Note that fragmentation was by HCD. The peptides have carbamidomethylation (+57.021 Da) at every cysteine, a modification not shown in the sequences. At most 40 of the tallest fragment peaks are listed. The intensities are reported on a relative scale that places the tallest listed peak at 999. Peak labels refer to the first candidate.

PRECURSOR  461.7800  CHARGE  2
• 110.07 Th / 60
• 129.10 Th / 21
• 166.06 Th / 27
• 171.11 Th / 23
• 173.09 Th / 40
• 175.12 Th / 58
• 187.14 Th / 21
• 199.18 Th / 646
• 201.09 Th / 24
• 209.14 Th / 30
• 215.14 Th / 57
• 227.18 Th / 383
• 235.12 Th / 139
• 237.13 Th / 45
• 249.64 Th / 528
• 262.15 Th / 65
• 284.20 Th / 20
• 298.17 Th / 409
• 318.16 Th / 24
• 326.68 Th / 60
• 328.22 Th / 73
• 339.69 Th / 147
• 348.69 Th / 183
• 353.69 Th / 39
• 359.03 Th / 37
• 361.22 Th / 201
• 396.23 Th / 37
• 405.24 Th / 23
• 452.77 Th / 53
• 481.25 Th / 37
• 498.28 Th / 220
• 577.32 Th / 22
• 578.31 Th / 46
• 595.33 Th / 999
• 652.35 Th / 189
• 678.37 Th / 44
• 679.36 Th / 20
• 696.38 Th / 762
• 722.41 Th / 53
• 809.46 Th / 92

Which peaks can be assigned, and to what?
175.12 y1 +R
262.15 y2 +S
361.22 y3 +V
498.28 y4 +H
249.64 y4^2
595.33 y5 +P
298.17 y5^2
696.38 y6 +T
348.69 y6^2
809.46 y7 +I
405.24 y7^2
227.18 b2 +LI
328.22 b3 +T
481.25 y4-NH3
577.32 y5-H2O
578.31 y5-NH3
678.37 y6-H2O
679.36 y6-NH3
339.69 y6-H2O^2
396.23 y7-H2O^2
199.18 a2
452.77 precursor-H2O^2
187.14 int(IT-CO)
209.14 int(HV-CO)
215.14 int(IT)
235.12 int(PH)
237.13 int(HV)
110.07 Imm-H

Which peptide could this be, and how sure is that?
1. LITPHVSR | 0.90